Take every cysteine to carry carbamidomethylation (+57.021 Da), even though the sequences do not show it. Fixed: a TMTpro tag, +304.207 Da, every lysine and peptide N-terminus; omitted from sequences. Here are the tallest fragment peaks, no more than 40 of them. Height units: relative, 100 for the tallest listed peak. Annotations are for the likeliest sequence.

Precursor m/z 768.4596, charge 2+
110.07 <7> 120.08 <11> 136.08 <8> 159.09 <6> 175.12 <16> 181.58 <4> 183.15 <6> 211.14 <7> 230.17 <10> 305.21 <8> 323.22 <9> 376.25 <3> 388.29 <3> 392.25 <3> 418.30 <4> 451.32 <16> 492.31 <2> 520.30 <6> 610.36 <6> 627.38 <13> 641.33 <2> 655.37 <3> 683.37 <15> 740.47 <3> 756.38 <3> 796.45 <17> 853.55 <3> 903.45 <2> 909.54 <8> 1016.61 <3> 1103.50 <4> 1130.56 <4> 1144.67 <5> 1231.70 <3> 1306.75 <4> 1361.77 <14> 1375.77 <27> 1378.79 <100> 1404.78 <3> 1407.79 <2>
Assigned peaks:
175.12 y1
627.38 y5
740.47 y6
853.55 y7
1016.61 y8
1144.67 y10
392.25 b1
520.30 b3
683.37 b4
796.45 b5
909.54 b6
610.36 y5-NH3
492.31 a3
655.37 a4
136.08 immonium Y
305.21 cleaved tag
Possible peptides:
  SGAYLIPLLER, probability 99%
Formula: C65[13C]7H119N15[15N]2O19
Monoisotopic mass: 1534.9044 Da
Precursor error: +0.2 ppm
Share of listed intensity explained: 32%
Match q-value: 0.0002
From protein: Probable ATP-dependent RNA helicase DDX6 (Ddx6, P54823)
Location: 147-157
Taxon: Mus musculus

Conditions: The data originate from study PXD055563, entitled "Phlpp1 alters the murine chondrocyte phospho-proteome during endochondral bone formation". The sample was obtained from Mus musculus. Sample conditions: material: chondrocytes; extract: total protein (unenriched); fraction: 02. The sample was digested using trypsin. The spectra were recorded on Orbitrap Fusion Lumos.